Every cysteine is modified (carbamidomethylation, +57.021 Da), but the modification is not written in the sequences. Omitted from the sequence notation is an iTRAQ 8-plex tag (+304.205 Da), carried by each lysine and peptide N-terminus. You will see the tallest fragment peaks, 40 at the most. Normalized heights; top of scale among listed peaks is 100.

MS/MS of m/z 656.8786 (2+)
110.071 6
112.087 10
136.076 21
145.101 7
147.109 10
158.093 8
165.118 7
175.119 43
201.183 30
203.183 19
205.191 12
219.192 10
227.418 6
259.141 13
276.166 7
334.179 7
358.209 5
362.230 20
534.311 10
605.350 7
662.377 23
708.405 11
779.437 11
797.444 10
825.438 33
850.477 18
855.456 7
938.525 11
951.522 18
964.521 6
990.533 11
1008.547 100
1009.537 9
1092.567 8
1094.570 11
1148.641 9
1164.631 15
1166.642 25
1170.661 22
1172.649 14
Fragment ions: 175.119 is y1 +R | 276.166 is y2 +T | 708.405 is y6 | 779.437 is y7 +A | 850.477 is y8 +A | 951.522 is y9 +T | 362.230 is b1 +G | 534.311 is b3 +TA | 605.350 is b4 +A | 662.377 is b5 +G | 825.438 is b6 +Y | 938.525 is b7 +L | 158.093 is y1-NH3 | 259.141 is y2-NH3 | 358.209 is y3-NH3 | 797.444 is a6 | 112.087 is imm. R-NH3 | 136.076 is imm. Y
Call: GTAAGYLVTR
P(correct): 0.99
Close rivals: -
Formula: C51[13C]7H97N16[15N]O17
Mass error: -2.1 ppm
Intensity explained: 44%
Bond coverage: 9 of 9
Protein match: Protocadherin gamma-C3 (PCDHGC4, A0A452F6G0)
Residues: 584-593
Taxon: Capra hircus
Precursor neutral mass: 1311.743 Da
Residues the ladder does not order: none

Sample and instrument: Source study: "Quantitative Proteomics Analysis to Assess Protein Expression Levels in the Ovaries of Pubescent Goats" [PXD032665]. The origin of the sample is Capra hircus. The sample: strain: Anhui white goat; material: ovary; itraq mix: prepubertal and pubertal ovaries. The digest was prepared with trypsin. Recorded on Q Exactive HF.